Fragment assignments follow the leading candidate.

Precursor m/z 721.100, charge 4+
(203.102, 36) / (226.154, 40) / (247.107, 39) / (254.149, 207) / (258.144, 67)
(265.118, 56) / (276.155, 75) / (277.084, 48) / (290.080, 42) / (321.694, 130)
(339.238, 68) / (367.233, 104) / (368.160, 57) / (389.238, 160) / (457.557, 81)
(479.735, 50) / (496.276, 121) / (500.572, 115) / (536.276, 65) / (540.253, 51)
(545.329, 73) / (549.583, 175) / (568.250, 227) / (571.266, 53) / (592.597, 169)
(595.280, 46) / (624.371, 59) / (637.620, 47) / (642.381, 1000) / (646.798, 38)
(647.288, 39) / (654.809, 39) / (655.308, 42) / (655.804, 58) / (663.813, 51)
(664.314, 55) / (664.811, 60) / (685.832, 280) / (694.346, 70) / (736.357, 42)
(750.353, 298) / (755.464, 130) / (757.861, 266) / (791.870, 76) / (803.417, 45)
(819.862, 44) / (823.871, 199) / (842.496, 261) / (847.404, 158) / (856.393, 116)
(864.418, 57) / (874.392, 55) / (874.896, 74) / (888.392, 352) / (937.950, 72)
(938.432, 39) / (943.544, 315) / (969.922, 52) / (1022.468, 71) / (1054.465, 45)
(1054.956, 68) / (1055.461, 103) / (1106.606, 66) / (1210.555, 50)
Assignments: y2 = 276.155; y3 = 389.238; y5 = 545.329; y6 = 642.381; y6^2 = 321.694; y7 = 755.464; y8 = 842.496; y9 = 943.544; y10 = 1106.606; b5 = 568.250; b8^2 = 479.735; b9^2 = 536.276; b12^2 = 685.832; b12^3 = 457.557; b13^2 = 750.353; b13^3 = 500.572; b14^2 = 823.871; b14^3 = 549.583; b15^2 = 888.392; b15^3 = 592.597; b16^2 = 969.922; y2-H2O = 258.144; y6-H2O = 624.371; b6-H2O = 647.288; b18-H2O^2 = 1054.956; a5 = 540.253; int YT-H2O = 247.107; int PGV = 254.149; int YT = 265.118; int EM[Oxidation] = 277.084; int LPGV = 367.233; int PGVLE = 496.276; b18-H2O^2 isotope = 1055.461
Interpretation: HGPFEPHRLPSDEM[Oxidation]EYTSLPGVLEK, probability 99%
Chemical formula: C128H193N33O41S
Monoisotopic mass: 2880.3752 Da
Intensity explained: 72%
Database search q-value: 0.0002
Protein match: Fructose-1,6-bisphosphate aldolase/phosphatase (fbp, A0A7J4MVX9)
Residues: 332-356
Neutral mass: 2880.371 Da
Order not fixed by the main ion series: H1-E5, P6-R8, P10-D12, G21-V22, E24-K25

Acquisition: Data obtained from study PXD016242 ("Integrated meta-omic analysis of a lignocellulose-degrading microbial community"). Protease: trypsin. Instrument = Q Exactive; fragmentation = HCD.